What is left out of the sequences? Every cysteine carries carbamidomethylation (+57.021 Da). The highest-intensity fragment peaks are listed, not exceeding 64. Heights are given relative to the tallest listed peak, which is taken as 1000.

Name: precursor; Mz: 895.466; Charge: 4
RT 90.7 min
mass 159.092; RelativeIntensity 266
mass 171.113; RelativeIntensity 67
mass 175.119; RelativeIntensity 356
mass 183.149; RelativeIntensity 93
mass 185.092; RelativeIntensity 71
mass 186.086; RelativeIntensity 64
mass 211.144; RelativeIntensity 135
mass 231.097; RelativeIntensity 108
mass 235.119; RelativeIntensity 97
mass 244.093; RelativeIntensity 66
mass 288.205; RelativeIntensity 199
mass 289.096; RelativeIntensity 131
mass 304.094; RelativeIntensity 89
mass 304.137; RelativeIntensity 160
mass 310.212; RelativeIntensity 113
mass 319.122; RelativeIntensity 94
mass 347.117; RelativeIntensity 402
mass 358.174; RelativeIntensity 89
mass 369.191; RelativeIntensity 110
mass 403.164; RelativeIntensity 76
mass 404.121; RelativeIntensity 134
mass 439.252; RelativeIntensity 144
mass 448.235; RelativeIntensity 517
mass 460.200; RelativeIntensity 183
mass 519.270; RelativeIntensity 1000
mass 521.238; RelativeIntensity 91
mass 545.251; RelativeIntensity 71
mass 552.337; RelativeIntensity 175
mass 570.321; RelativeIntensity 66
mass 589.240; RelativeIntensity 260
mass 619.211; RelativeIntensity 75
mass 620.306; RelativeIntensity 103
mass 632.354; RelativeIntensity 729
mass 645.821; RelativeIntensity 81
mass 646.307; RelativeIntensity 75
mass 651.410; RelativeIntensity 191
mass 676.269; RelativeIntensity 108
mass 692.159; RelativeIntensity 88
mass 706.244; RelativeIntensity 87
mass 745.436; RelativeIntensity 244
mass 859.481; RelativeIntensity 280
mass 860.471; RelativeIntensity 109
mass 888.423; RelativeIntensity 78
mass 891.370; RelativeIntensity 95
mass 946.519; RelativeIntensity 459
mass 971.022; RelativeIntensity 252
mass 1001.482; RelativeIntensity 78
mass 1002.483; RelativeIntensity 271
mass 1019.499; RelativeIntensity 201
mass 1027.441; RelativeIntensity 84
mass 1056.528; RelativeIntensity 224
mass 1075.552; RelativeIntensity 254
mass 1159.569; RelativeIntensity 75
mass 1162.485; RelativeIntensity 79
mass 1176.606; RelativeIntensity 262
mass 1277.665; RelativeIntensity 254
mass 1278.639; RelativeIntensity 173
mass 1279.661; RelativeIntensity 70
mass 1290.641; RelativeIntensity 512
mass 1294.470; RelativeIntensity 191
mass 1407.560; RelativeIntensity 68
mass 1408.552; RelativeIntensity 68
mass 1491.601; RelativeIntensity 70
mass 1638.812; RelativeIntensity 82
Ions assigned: 175.12: y1 +R, 1056.53: y10, 1290.64: y12 +PH, 645.82: y12^2+, 971.02: y18^2+, 289.10: b2 +QC, 1019.50: b9, 1638.81: b14, 1002.48: b9-NH3
Candidates, best first:
- QCLVAHPVNPPYYVPLVELVPHPETAPATVDR - 60%
- another sequence or form - 40%
Observed mass: 3577.835 Da

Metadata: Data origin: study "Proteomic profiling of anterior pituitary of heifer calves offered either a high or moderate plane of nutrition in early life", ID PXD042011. This sample is of Bos taurus origin. Experimental condition: material: anterior pituitary; time: 21 weeks of age. The proteins had been digested by trypsin. The instrument in this experiment was Q Exactive HF; ions were fragmented by HCD.